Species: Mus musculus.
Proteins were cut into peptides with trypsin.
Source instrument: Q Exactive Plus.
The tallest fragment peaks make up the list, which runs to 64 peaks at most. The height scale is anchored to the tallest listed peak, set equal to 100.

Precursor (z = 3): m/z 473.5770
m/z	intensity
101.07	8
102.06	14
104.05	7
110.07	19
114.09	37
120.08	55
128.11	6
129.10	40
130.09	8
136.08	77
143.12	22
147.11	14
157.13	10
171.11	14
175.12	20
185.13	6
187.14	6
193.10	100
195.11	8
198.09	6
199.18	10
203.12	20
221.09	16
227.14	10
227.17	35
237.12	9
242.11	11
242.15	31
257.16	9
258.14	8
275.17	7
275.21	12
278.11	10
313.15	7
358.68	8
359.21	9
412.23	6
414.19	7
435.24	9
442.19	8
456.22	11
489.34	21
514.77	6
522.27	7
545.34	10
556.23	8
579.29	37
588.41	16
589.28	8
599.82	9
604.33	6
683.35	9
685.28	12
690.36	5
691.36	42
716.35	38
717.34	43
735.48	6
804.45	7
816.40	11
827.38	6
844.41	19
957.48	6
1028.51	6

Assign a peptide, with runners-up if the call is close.
1. GYGIALQHGSPYR (confidence 0.99)

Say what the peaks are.
y1	175.12
y3	435.24
y4	522.27
y5	579.29
y6	716.35
y6++	358.68
y7	844.41
y8	957.48
y9++	514.77
y11++	599.82
b2	221.09
b3	278.11
y7-NH3	827.38
y7-NH3++	414.19
a2	193.10
internal GSP	242.11
internal GIA	242.15
imm(Q)	101.07
imm(H)	110.07
imm(Y)	136.08

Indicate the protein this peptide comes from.
Glutamate receptor ionotropic, delta-1 (Grid1, Q61627), residues 769 to 781 (other genes whose proteins hold it: 1).

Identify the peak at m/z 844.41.
m/z 844.41 is assigned as y7, that is, the last 7 residues (QHGSPYR), charge 1+.

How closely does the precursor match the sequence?
Error -0.8 ppm vs. calculated m/z 473.5774.